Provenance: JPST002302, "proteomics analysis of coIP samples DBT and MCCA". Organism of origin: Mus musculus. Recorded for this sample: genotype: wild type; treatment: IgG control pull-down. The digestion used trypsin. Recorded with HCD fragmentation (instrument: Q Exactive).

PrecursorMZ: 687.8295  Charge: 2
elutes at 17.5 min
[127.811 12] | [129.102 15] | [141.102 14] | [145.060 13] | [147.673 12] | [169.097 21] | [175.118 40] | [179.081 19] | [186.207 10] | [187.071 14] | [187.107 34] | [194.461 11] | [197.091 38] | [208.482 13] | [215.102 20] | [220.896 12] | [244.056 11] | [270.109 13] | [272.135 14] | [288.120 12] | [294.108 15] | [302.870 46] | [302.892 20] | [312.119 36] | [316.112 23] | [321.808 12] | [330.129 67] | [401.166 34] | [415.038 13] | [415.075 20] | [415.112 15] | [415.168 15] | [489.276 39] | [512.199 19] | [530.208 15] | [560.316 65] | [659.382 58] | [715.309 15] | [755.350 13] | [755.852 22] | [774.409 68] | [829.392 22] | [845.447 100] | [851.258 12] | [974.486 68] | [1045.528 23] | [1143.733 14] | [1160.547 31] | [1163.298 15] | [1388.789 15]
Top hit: [+42.0106]-ATDAEADVASLNR
ID confidence: strong
Modifications: acetylation on the N-terminus
Formula: C55H91N17O24
Precursor mass error: +1.6 ppm
Precursor neutral mass: 1373.644 Da
Peaks accounted for: 175.118 -> y1 | 489.276 -> y4 | 560.316 -> y5 | 659.382 -> y6 | 774.409 -> y7 | 845.447 -> y8 | 974.486 -> y9 | 1045.528 -> y10 | 1160.547 -> y11 | 215.102 -> b2 | 330.129 -> b3 | 401.166 -> b4 | 530.208 -> b5 | 272.135 -> y2-NH3 | 197.091 -> b2-H2O | 312.119 -> b3-H2O | 512.199 -> b5-H2O | 187.107 -> a2 | 187.071 -> int(DA) | 270.109 -> int(TDA-H2O) | 288.120 -> int(TDA) | 316.112 -> int(DAE)